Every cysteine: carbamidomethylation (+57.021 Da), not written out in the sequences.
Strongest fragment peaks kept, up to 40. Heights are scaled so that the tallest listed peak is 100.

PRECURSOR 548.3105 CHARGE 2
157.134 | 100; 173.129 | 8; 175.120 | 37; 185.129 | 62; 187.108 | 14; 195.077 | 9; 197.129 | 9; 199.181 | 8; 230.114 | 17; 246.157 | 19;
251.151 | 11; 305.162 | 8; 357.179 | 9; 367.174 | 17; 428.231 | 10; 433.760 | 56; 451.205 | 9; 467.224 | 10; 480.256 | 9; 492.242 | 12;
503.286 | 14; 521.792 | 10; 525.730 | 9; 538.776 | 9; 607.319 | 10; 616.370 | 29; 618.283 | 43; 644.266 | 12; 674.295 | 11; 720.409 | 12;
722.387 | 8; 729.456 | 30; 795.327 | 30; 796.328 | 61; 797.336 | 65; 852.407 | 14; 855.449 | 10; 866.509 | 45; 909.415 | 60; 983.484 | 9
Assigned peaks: 503.29 y4, 616.37 y5 +L, 729.46 y6 +L, 866.51 y7 +H, 433.76 y7^2, 230.11 b2 +TQ, 367.17 b3 +H, 480.26 b4 +L, 722.39 b6 +LE, 357.18 internal-LEN
Candidate sequences:
1. TQHLLENIK (99%)
Molecular formula: C48H82N14O15
Theoretical neutral mass: 1094.6084 Da
Precursor mass error: -1.8 ppm
Intensity explained: 25%
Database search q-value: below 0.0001
Residues whose order the peaks leave open: T1-Q2, N7-K9

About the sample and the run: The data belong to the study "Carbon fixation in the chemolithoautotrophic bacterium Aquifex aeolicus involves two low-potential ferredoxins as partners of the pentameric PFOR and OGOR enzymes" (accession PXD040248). Derived from Aquifex aeolicus. The sample: strain: VF5; material: cells; medium: SME mineral medium with thiosulfate under H2/CO2; time: late exponential phase; extract: total protein extract (5% SDS), S-Trap digestion. The peptides result from digestion with trypsin. Setup: Q Exactive, HCD.